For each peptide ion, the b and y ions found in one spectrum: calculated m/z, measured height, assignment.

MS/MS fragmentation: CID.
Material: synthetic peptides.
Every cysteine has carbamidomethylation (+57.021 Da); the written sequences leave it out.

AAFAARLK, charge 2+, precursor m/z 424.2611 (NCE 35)
mz 143.081 intensity 4 = b2
mz 147.113 intensity 2 = y1
mz 244.171 intensity 1 = y4(2+)
mz 260.197 intensity 2 = y2
mz 279.690 intensity 2 = y5(2+)
mz 290.150 intensity 11 = b3
mz 294.666 intensity 1 = b6(2+)
mz 351.208 intensity 1 = b7(2+)
mz 353.224 intensity 100 = y6(2+)
mz 361.187 intensity 4 = b4
mz 388.742 intensity 22 = y7(2+)
mz 416.298 intensity 7 = y3
mz 432.224 intensity 1 = b5
mz 487.335 intensity 31 = y4
mz 558.372 intensity 40 = y5
mz 588.325 intensity 4 = b6
mz 701.409 intensity 8 = b7
mz 705.441 intensity 26 = y6
mz 776.478 intensity 1 = y7

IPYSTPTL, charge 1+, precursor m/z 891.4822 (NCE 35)
mz 330.202 intensity 78 = y3
mz 374.207 intensity 25 = b3
mz 431.250 intensity 55 = y4
mz 461.239 intensity 9 = b4
mz 518.282 intensity 15 = y5
mz 562.287 intensity 100 = b5
mz 659.340 intensity 2 = b6
mz 681.345 intensity 5 = y6
mz 760.388 intensity 26 = b7
mz 778.398 intensity 61 = y7

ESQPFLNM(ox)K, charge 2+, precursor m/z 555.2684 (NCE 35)
mz 217.082 intensity 2 = b2
mz 261.141 intensity 1 = y4(2+)
mz 294.148 intensity 4 = y2
mz 334.675 intensity 1 = y5(2+)
mz 345.140 intensity 5 = b3
mz 383.202 intensity 23 = y6(2+)
mz 408.191 intensity 42 = y3
mz 442.193 intensity 1 = b4
mz 447.231 intensity 8 = y7(2+)
mz 490.747 intensity 1 = y8(2+)
mz 521.275 intensity 16 = y4
mz 589.262 intensity 1 = b5
mz 668.344 intensity 5 = y5
mz 702.346 intensity 4 = b6
mz 765.396 intensity 100 = y6
mz 816.389 intensity 1 = b7
mz 893.455 intensity 1 = y7
mz 963.424 intensity 1 = b8
mz 980.487 intensity 1 = y8